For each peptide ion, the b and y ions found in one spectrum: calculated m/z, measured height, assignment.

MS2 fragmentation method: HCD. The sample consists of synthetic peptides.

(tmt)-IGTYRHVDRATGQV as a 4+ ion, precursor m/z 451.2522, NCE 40
[118.086]=70 (y1)
[343.254]=32 (b1)
[391.219]=14 (b8(3+))
[400.276]=27 (b2)
[410.748]=81 (b5(2+))
[443.253]=70 (b9(3+))
[466.932]=9 (b10(3+))
[479.277]=39 (b6(2+))
[500.614]=22 (b11(3+))
[501.323]=48 (b3)
[519.621]=86 (b12(3+))
[528.811]=22 (b7(2+))
[562.308]=21 (b13(3+))
[586.325]=100 (b8(2+))
[664.387]=25 (b4)
[701.863]=8 (y12(2+))
[730.374]=5 (y13(2+))
[778.928]=11 (b12(2+))
[820.488]=9 (b5)

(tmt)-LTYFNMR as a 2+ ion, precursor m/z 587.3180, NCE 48
[175.119]=100 (y1)
[306.159]=21 (y2)
[343.254]=68 (b1)
[420.202]=12 (y3)
[444.302]=100 (b2)
[567.271]=11 (y4)
[607.365]=61 (b3)
[730.334]=7 (y5)
[754.434]=19 (b4)
[831.382]=9 (y6)
[868.477]=7 (b5)

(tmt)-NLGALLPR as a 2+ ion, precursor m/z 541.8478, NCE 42
[175.119]=40 (y1)
[272.172]=51 (y2)
[344.213]=50 (b1)
[385.256]=9 (y3)
[457.297]=15 (b2)
[498.340]=5 (y4)
[514.319]=30 (b3)
[569.377]=4 (y5)
[585.356]=100 (b4)
[626.398]=18 (y6)
[698.440]=63 (b5)
[739.482]=12 (y7)
[811.524]=12 (b6)

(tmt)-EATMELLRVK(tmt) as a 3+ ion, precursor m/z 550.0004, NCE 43
[316.226]=6 (y3(2+))
[359.213]=40 (b1)
[372.768]=7 (y4(2+))
[376.276]=92 (y1)
[429.310]=49 (y5(2+))
[430.250]=26 (b2)
[475.344]=83 (y2)
[493.832]=6 (y6(2+))
[531.298]=68 (b3)
[559.352]=7 (y7(2+))
[587.329]=24 (b8(2+))
[609.876]=12 (y8(2+))
[631.445]=4 (y3)
[645.394]=33 (y9(2+))
[662.338]=50 (b4)
[744.529]=4 (y4)
[791.381]=100 (b5)
[857.613]=4 (y5)
[904.465]=29 (b6)
[986.656]=3 (y6)
[1017.549]=6 (b7)
[1218.744]=4 (y8)
[1289.781]=3 (y9)

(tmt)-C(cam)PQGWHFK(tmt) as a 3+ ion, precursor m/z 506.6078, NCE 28
[330.705]=66 (y3(2+))
[376.276]=36 (y1)
[390.201]=11 (b1)
[423.745]=6 (y4(2+))
[452.256]=6 (y5(2+))
[498.240]=53 (b6(2+))
[523.344]=100 (y2)
[564.811]=15 (y7(2+))
[571.774]=9 (b7(2+))
[615.312]=13 (b3)
[660.403]=30 (y3)
[672.334]=32 (b4)
[858.413]=32 (b5)